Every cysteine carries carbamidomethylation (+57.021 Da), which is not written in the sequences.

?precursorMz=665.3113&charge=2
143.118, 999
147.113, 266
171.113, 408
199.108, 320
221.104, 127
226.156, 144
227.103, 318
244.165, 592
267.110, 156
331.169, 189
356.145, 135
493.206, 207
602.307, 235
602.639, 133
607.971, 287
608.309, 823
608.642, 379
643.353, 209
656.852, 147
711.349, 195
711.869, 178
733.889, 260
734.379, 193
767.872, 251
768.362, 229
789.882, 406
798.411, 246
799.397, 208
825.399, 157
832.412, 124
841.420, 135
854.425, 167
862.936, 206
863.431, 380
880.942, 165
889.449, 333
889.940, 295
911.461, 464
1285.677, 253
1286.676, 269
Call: SAMETVLQYCK
Conf.: probable
Could also be: none
Elemental formula: C56H92N14O19S2
Monoisotopic mass: 1328.6105 Da
Share of listed intensity explained: 8%
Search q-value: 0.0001
Protein: Supervillin (SVIL, O95425)
Location: 2082-2092
Protein's organism: Homo sapiens
Order not fixed by the main ion series: S1-E4, T5-V6, L7-C10
Interpreted peaks:
143.118, 999 <?>
147.113, 266 <y1>
171.113, 408 <?>
199.108, 320 <?>
221.104, 127 <?>
226.156, 144 <?>
227.103, 318 <?>
244.165, 592 <?>
267.110, 156 <?>
331.169, 189 <?>
356.145, 135 <?>
493.206, 207 <?>
602.307, 235 <?>
602.639, 133 <?>
607.971, 287 <?>
608.309, 823 <?>
608.642, 379 <?>
643.353, 209 <?>
656.852, 147 <?>
711.349, 195 <y5>
711.869, 178 <?>
733.889, 260 <?>
734.379, 193 <?>
767.872, 251 <?>
768.362, 229 <?>
789.882, 406 <?>
798.411, 246 <?>
799.397, 208 <?>
825.399, 157 <?>
832.412, 124 <?>
841.420, 135 <?>
854.425, 167 <?>
862.936, 206 <?>
863.431, 380 <?>
880.942, 165 <?>
889.449, 333 <?>
889.940, 295 <?>
911.461, 464 <y7>
1285.677, 253 <?>
1286.676, 269 <?>

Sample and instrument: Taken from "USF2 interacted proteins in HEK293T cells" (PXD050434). The material is from Homo sapiens. Sample conditions: strain: HEK293T; material: cells; genotype: overexpression of GFP-USF2; treatment: GFP-Trap pull-down (bait GFP-USF2); extract: GFP-Trap eluate. Digestion enzyme: trypsin. Setup: Orbitrap Exploris 240, HCD.